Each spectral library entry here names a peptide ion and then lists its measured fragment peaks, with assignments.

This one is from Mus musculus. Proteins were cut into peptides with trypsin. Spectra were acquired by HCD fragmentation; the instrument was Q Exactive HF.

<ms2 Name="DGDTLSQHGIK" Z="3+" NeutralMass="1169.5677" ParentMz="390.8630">
<mz_array>101.071 102.055 110.072 112.088 115.087 120.081 127.051 129.066 129.102 130.086 136.076 145.061 145.097 147.113 149.023 159.091 167.033 167.093 173.056 178.061 187.144 195.088 197.127 199.181 222.102 244.165 247.108 258.145 260.197 276.157 292.104 293.166 310.177 335.191 363.176 367.175 377.217 384.725 385.876 399.728 413.749 426.739 435.252 440.736 448.255 449.250 454.278 472.738 478.269 491.260 499.773 505.260 513.772 514.263 522.778 523.260 536.784 553.263 554.267 565.308 603.199 618.295 652.346 669.373</mz_array>
<intensity_array>121 181 867 33 33 143 102 51 801 569 317 103 98 597 1000 45 222 116 118 94 115 266 44 130 85 211 267 120 36 35 218 77 41 176 74 50 107 79 347 45 80 135 126 174 45 327 50 36 120 185 230 173 276 138 80 37 96 44 99 34 75 38 44 193</intensity_array>
<assignment>"immonium Q" "" "immonium H" "" "" "" "" "" "y1-H2O" "y1-NH3" "" "a2" "" "y1" "" "" "" "" "b2" "" "" "" "" "" "" "" "" "" "y2" "" "" "" "" "y6++" "" "" "" "" "" "" "" "" "" "" "" "" "y4" "" "" "y9-NH3++" "y9++" "" "" "" "" "" "" "" "" "y5-NH3" "" "" "y6-NH3" "y6"</assignment>
</ms2>
Match probability: 0.95

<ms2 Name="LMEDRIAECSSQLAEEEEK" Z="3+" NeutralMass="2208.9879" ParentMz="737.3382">
<mz_array>101.071 102.056 110.072 120.081 129.102 130.086 136.076 147.113 169.134 185.165 201.087 213.159 215.139 216.098 217.137 243.134 245.133 258.145 260.196 276.155 341.219 387.187 405.198 479.734 516.231 531.242 534.242 600.260 645.287 663.284 667.348 686.361 714.342 716.324 734.322 758.389 766.411 817.353 821.940 829.421 843.449 847.405 879.451 900.482 904.411 919.429 943.978 958.459 974.441 974.929 975.450 983.442 1000.519 1048.960 1061.478 1062.493 1120.488 1148.510 1149.521 1215.630 1217.530 1235.544 1252.535 1363.599</mz_array>
<intensity_array>175 142 106 81 155 119 90 220 386 132 87 88 201 139 454 164 176 83 69 157 110 91 89 85 70 67 203 67 141 302 104 66 95 77 1000 68 66 70 107 194 84 602 105 82 81 64 132 414 82 106 183 278 273 105 160 188 76 140 140 117 93 130 64 217</intensity_array>
<assignment>"immonium Q" "immonium E" "" "" "y1-H2O" "y1-NH3" "" "y1" "" "" "AE internal" "" "" "SQ internal" "a2" "" "b2" "y2-H2O" "" "y2" "" "y3-H2O" "y3" "b8++" "y4-H2O" "b9++" "y4" "" "" "y5" "" "" "" "" "y6" "b6" "" "" "" "b7" "" "y7" "" "" "" "" "" "b8" "y17-H2O++" "y17-NH3++" "" "y17++" "" "y18++" "b9" "y9" "" "b10" "y10" "" "b11-H2O" "b11" "y11" "b12"</assignment>
</ms2>
Match probability: 0.99

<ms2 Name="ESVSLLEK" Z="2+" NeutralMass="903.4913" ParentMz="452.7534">
<mz_array>101.071 102.055 104.053 110.072 120.081 122.072 126.055 129.102 130.086 136.076 143.118 147.113 153.004 155.082 157.134 159.113 171.076 173.093 173.129 181.061 185.129 187.108 189.087 197.129 199.071 201.087 201.123 215.139 217.082 234.145 240.135 243.134 252.133 258.145 270.145 276.155 278.124 280.131 298.140 314.207 347.229 349.162 367.161 385.172 389.240 390.236 418.741 443.251 462.246 480.247 502.326 510.803 513.350 589.356 590.367 610.843 618.348 642.392 688.423 719.398 724.508 775.461 836.476 907.515</mz_array>
<intensity_array>125 208 55 238 210 115 88 380 251 277 56 521 52 61 359 142 175 56 96 56 124 93 118 65 174 52 135 79 68 54 60 86 107 193 77 266 124 55 69 81 55 368 186 125 376 84 81 110 166 68 224 71 192 1000 187 66 90 82 209 225 92 78 120 115</intensity_array>
<assignment>"" "a1" "" "" "" "" "" "y1-H2O" "y1-NH3" "" "" "y1" "" "" "" "" "" "" "" "" "" "" "a2" "" "b2-H2O" "" "" "" "b2" "" "" "" "" "y2-H2O" "" "y2" "" "" "b3-H2O" "SLL internal" "" "" "" "b4-H2O" "y3" "" "" "SLLE internal" "" "" "y4" "" "" "y5" "" "" "" "" "y6" "" "" "y7" "" ""</assignment>
</ms2>
Match probability: 0.99

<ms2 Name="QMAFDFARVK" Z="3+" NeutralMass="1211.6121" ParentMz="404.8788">
<mz_array>101.071 103.022 103.055 104.053 120.073 120.081 129.102 130.086 147.113 164.949 166.097 167.082 167.098 175.090 184.108 191.118 195.077 203.085 211.120 213.945 214.101 215.085 216.606 217.097 219.113 232.112 233.165 235.108 242.095 243.079 246.181 263.102 310.697 313.133 314.116 334.141 345.225 368.212 375.216 398.874 402.285 432.209 441.746 455.311 456.296 460.202 466.754 473.321 475.219 477.265 492.297 534.265 575.230 603.365 607.321 620.389 634.377 708.355 717.393 735.416 882.486</mz_array>
<intensity_array>39 13 15 69 11 1000 85 78 92 11 13 485 10 28 61 260 24 25 11 29 72 70 10 27 64 25 40 91 73 43 12 83 180 101 14 64 35 85 26 96 68 39 197 15 33 93 15 296 52 155 34 11 183 29 29 275 13 14 12 370 65</intensity_array>
<assignment>"a1" "" "" "immonium M" "" "immonium F" "y1-H2O" "y1-NH3" "y1" "" "" "" "" "MA-CO internal" "" "AF-CO internal" "" "MA internal" "" "" "" "" "" "" "AF internal" "a2" "" "FD-CO internal" "b2-H2O" "b2-NH3" "y2" "FD internal" "y5++" "b3-H2O" "b3-NH3" "AFD internal" "" "y6++" "FAR internal" "p-H2O+++" "y3" "" "y7++" "y4-H2O" "y4-NH3" "b4-H2O" "" "y4" "b8-H2O++" "y8++" "" "" "b5-H2O" "y5-NH3" "" "y5" "" "" "" "y6" "y7"</assignment>
</ms2>
Match probability: 0.99